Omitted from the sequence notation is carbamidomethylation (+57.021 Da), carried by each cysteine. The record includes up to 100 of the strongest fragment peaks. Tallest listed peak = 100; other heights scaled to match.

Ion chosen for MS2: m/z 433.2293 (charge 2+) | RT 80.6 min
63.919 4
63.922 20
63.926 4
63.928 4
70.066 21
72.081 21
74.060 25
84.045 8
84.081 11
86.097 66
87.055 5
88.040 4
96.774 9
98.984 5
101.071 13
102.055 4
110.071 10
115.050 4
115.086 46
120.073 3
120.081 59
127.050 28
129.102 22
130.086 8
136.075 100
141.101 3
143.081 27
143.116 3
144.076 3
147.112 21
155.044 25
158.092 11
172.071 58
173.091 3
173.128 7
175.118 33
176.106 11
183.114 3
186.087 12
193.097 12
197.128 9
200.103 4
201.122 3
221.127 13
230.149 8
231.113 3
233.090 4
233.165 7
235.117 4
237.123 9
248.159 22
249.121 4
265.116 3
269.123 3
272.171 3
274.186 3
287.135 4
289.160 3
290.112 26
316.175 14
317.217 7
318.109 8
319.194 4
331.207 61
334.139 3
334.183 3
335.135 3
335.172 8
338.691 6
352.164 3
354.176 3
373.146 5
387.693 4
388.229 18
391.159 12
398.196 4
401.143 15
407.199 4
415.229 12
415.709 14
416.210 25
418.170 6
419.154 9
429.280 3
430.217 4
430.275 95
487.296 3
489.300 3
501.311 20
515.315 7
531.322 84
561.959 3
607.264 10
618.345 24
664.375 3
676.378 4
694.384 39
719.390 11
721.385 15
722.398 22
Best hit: GNYTVGVR (99%)
Formula: C37H60N12O12
Calculated mass: 864.4454 Da
Matched intensity: 41%
Bonds covered: 6 of 7
Neutral mass: 864.444 Da
Order not fixed by the main ion series: G1-N2
Identified fragments:
imm. V 72.081
imm. T 74.060
imm. N 87.055
imm. Y 136.075
a2 144.076
b2-NH3 155.044
y1-NH3 158.092
b2 172.071
y1 175.118
y2 274.186
b3-NH3 318.109
y3 331.207
b3 335.135
y6-H2O++ 338.691
b4-H2O 418.170
b4-NH3 419.154
y4 430.275
y5 531.322
y6-H2O 676.378
y6 694.384

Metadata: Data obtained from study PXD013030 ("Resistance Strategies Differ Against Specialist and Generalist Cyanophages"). Experimental condition: organism: Synechococcus; treatment: cyanophage infection. Proteolysis: trypsin. Data were collected with HCD fragmentation on Q Exactive.